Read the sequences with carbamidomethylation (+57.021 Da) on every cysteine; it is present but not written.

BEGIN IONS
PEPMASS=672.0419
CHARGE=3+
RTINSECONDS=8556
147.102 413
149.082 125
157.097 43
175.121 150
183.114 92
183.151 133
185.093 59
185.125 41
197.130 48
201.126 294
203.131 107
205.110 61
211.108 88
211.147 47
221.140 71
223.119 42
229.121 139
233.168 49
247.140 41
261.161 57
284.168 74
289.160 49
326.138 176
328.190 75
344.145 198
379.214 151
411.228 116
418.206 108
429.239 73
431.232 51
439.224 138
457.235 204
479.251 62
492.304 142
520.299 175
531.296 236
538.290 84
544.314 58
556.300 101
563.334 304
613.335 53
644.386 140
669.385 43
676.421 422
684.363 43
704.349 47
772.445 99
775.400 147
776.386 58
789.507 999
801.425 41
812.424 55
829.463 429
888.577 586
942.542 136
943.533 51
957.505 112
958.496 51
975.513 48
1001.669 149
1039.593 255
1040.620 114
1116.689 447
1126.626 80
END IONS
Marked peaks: 175.121 is y1 +R, 418.206 is y3 +QD, 531.296 is y4 +L, 644.386 is y5 +L, 772.445 is y6 +Q, 829.463 is y7 +G, 942.542 is y8 +L, 1039.593 is y9 +P, 520.299 is y9²⁺, 1126.626 is y10 +S, 185.093 is b2 +SP, 431.232 is b4 +VF, 544.314 is b5 +L, 704.349 is b6 +C, 775.400 is b7 +A, 975.513 is b9 +LS, 812.424 is y7-NH3, 957.505 is b9-H2O, 157.097 is a2
Best candidate: SPVFLCALSPLGQLLQDR
P(correct): 99%
Could also be: n/a
Modified residues: only the fixed ones; Elemental formula: C90H148N24O26S; Calculated monoisotopic mass: 2013.0717 Da; Error: +15.9 ppm; Explained intensity: 26%; Backbone bonds with an ion: 14 of 17; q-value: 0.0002; Source protein: Monocarboxylate transporter 4 (SLC16A3, O15427); Residues whose order the peaks leave open: S1-P2, V3-F4, Q16-D17

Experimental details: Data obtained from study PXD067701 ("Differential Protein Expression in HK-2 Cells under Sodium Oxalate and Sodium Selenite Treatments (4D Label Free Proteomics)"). The specimen is from Homo sapiens. Sample conditions: strain: HK-2; material: cells; treatment: sodium oxalate. The digestion used trypsin. MS instrument: Q Exactive | fragmentation: HCD.